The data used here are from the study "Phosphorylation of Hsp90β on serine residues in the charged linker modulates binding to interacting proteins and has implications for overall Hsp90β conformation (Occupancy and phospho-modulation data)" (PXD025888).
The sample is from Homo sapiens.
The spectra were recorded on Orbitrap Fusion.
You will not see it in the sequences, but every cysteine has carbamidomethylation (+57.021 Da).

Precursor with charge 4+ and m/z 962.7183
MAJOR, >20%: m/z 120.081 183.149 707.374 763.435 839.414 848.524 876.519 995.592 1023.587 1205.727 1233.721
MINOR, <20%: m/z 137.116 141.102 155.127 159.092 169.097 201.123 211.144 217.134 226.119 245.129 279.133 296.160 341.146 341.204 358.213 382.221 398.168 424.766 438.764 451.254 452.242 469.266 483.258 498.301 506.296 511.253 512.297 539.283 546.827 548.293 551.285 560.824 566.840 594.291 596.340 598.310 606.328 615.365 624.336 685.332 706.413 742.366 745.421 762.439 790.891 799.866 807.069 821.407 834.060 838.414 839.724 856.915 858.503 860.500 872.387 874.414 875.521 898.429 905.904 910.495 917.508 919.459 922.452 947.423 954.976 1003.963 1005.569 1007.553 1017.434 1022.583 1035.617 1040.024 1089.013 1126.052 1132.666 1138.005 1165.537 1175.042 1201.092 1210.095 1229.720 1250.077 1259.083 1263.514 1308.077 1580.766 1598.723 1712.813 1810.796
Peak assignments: 155.127 is y_1; 341.204 is y_2; 469.266 is y_3; 598.310 is y_4; 742.366 is y_6; 839.414 is y_7; 1263.514 is y_11; 1598.723 is y_14; 799.866 is y_14^2; 1810.796 is y_16; 905.904 is y_16^2; 1138.005 is y_20^2; 1308.077 is y_24^2; 872.387 is y_24^3; 296.160 is b_2; 506.296 is b_4; 706.413 is b_6; 763.435 is b_7; 382.221 is b_7^2; 876.519 is b_8; 438.764 is b_8^2; 1023.587 is b_9; 512.297 is b_9^2; 560.824 is b_10^2; 1233.721 is b_11; 137.116 is y_1-18; 451.254 is y_3-18; 452.242 is y_3-17; 821.407 is y_7-18; 922.452 is y_8-98; 1165.537 is y_11-98; 1712.813 is y_16-98; 856.915 is y_16-98^2; 947.423 is y_17-98^2; 1003.963 is y_18-98^2; 1089.013 is y_20-98^2; 1175.042 is y_22-98^2; 1259.083 is y_24-98^2; 279.133 is b_2-17; 745.421 is b_7-18; 858.503 is b_8-18; 1005.569 is b_9-18; 848.524 is a_8; 995.592 is a_9; 1205.727 is a_11; 141.102 is internal-PA-28; 169.097 is internal-PA; 183.149 is internal-PI-28; 201.123 is internal-IS; 211.144 is internal-PI; 217.134 is internal-FP-28; 226.119 is internal-PAG; 245.129 is internal-FP; 341.146 is internal-PAGD; 358.213 is internal-IFP; 398.168 is internal-PAGDG; 511.253 is internal-PAGDGL; 548.293 is internal-PDAQK[Label:13C(6)15N(2)]; 551.285 is internal-PLPAGD; 120.081 is immonium F; 159.092 is immonium W
Peptide call: ER[Label:13C(6)15N(4)]PISLGIFPLPAGDGLLT[Phospho]PDAQK[Label:13C(6)15N(2)]GGET[Phospho]PGSEQWK[Label:13C(6)15N(2)] (prob. 99%)
Molecular formula: C146[13C]18H259N35[15N]8O58P2 | Monoisotopic mass: 3846.8481 Da | Mass error: -1.0 ppm | Explained intensity: 80% | Cleavages seen: 18 of 34 | Source protein: C-Jun-amino-terminal kinase-interacting protein 4 (SPAG9, O60271) | Observed mass: 3846.844 Da | Residues whose order the peaks leave open: E1-R2, P3-I4, S5-L6, P12-D15, G16-T19, P20-D21, A22-K24, G25-T28, G30-S31